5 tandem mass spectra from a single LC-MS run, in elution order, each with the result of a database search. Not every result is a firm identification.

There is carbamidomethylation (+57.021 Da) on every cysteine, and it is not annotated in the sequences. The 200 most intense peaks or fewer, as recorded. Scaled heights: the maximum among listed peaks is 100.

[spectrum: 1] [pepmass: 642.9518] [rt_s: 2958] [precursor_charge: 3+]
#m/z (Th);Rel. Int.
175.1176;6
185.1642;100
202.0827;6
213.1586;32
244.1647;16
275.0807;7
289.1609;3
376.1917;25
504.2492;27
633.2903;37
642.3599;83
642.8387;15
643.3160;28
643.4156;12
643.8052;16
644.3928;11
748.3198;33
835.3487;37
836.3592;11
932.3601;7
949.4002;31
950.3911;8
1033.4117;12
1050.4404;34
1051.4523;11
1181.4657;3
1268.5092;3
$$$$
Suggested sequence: VISASNSSMTNSDEQSNR
How sure: 99%
Modified residues: none | Molecular formula: C73H123N25O34S | Calculated monoisotopic mass: 1925.8385 Da | Share of listed intensity explained: 68% | Bond coverage: 12 of 17 | Order not shown by the fragments: V1-I2, S3-S7
Peak annotations: 175.1176 is y1, 289.1609 is y2, 376.1917 is y3, 504.2492 is y4, 633.2903 is y5, 748.3198 is y6, 835.3487 is y7, 949.4002 is y8, 1050.4404 is y9, 1181.4657 is y10, 1268.5092 is y11, 213.1586 is b2, 932.3601 is y8-NH3, 1033.4117 is y9-NH3, 185.1642 is a2, 202.0827 is int SN, 836.3592 is y7 iso1, 1051.4523 is y9 iso1

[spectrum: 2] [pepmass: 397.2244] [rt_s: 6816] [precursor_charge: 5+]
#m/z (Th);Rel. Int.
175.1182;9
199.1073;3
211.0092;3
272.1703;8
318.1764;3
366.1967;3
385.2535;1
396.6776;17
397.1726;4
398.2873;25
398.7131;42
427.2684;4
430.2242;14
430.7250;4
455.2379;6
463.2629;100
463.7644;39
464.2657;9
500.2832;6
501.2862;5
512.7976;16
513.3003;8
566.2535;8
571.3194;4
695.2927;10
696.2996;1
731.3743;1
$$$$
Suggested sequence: RLVRVEGDVVGAYLHGNK
How sure: 90%
Modified residues: none | Molecular formula: C87H144N28O25 | Calculated monoisotopic mass: 1981.0857 Da | Share of listed intensity explained: 57% | Bond coverage: 6 of 17 | Order not shown by the fragments: R1-D8, G11-A12, Y13-L14, G16-K18
Peak annotations: 318.1764 is y3, 455.2379 is y4, 366.1967 is y6²⁺, 430.2242 is y8²⁺, 463.2629 is b8²⁺, 512.7976 is b9²⁺, 430.7250 is y8²⁺ iso1, 463.7644 is b8²⁺ iso1, 464.2657 is b8²⁺ iso2, 513.3003 is b9²⁺ iso1

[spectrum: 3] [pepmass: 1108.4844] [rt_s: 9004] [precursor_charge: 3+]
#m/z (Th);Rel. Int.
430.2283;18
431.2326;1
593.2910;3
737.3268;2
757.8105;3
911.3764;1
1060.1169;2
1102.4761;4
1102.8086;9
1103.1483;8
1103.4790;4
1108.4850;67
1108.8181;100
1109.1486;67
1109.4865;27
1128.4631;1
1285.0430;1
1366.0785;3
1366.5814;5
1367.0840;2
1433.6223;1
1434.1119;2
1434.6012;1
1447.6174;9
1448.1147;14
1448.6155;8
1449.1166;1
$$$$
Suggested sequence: GAHAREDFEDRDDENWLCHTLYYPGEK
How sure: 60%
Other possibilities: something unlisted (confidence 40%)
Peak annotations: 430.2283 is y4, 593.2910 is y5, 737.3268 is b7, 1128.4631 is b10, 757.8105 is b13²⁺, 1366.0785 is b22²⁺, 1447.6174 is b23²⁺, 1285.0430 is y20-H2O²⁺, 1102.4761 is precursor-H2O³⁺, 1108.4850 is precursor³⁺, 431.2326 is y4 iso1, 1102.8086 is precursor-H2O³⁺ iso1, 1103.1483 is precursor-H2O³⁺ iso2, 1103.4790 is precursor-H2O³⁺ iso3, 1108.8181 is precursor³⁺ iso1, 1109.1486 is precursor³⁺ iso2, 1109.4865 is precursor³⁺ iso3, 1366.5814 is b22²⁺ iso1, 1367.0840 is b22²⁺ iso2, 1448.1147 is b23²⁺ iso1, 1448.6155 is b23²⁺ iso2, 1449.1166 is b23²⁺ iso3

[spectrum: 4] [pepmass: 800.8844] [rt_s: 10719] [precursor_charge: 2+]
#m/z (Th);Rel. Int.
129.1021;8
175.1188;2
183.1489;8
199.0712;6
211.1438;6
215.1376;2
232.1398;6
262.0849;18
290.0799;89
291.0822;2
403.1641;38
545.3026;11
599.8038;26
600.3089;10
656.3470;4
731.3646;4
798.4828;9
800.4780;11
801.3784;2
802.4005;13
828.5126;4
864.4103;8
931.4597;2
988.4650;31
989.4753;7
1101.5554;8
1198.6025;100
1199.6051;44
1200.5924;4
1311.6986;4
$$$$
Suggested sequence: CELPLGEAADALEGR
How sure: 99%
Modified residues: only the fixed ones | Molecular formula: C66H109N19O25S | Calculated monoisotopic mass: 1599.7563 Da | Share of listed intensity explained: 86% | Bond coverage: 8 of 14 | Order not shown by the fragments: C1-E2, G6-A8, A9-D10, A11-E13
Peak annotations: 175.1188 is y1, 232.1398 is y2, 545.3026 is y5, 731.3646 is y7, 988.4650 is y10, 1101.5554 is y11, 1198.6025 is y12, 599.8038 is y12²⁺, 1311.6986 is y13, 656.3470 is y13²⁺, 290.0799 is b2, 403.1641 is b3, 262.0849 is a2, 183.1489 is int LP-CO, 211.1438 is int LP, 291.0822 is b2 iso1, 600.3089 is y12²⁺ iso1, 989.4753 is y10 iso1, 1199.6051 is y12 iso1

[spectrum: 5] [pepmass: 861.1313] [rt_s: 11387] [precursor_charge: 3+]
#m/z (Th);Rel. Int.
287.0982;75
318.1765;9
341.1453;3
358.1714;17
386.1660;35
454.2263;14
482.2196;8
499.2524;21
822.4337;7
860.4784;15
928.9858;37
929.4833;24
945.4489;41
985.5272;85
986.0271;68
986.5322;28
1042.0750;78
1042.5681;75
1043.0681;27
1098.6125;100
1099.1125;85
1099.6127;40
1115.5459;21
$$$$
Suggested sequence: DGNVLIINVVERPSVSSIEIEGNK
How sure: 90%
Modified residues: none | Molecular formula: C111H189N31O39 | Calculated monoisotopic mass: 2580.3759 Da | Share of listed intensity explained: 90% | Bond coverage: 7 of 23 | Order not shown by the fragments: D1-N3, N8-V9, V10-E21, G22-K24
Peak annotations: 318.1765 is y3, 822.4337 is y15²⁺, 928.9858 is y17²⁺, 985.5272 is y18²⁺, 1042.0750 is y19²⁺, 1098.6125 is y20²⁺, 287.0982 is b3, 386.1660 is b4, 499.2524 is b5, 482.2196 is b5-NH3, 358.1714 is a4, 929.4833 is y17²⁺ iso1, 986.0271 is y18²⁺ iso1, 986.5322 is y18²⁺ iso2, 1042.5681 is y19²⁺ iso1, 1043.0681 is y19²⁺ iso2, 1099.1125 is y20²⁺ iso1, 1099.6127 is y20²⁺ iso2

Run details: The sample was prepared from Pseudomonas putida KT2440. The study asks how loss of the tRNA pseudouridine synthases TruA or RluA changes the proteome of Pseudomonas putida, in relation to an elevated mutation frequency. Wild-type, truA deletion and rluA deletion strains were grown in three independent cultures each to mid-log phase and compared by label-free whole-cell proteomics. Conditions of this sample: strain: PaW85 (KT2440 isogenic); material: whole cells; genotype: wild type; medium: M9 glucose + casamino acids; time: mid-log phase. Proteins were subjected to digestion with trypsin. The spectra were recorded on LTQ Orbitrap XL.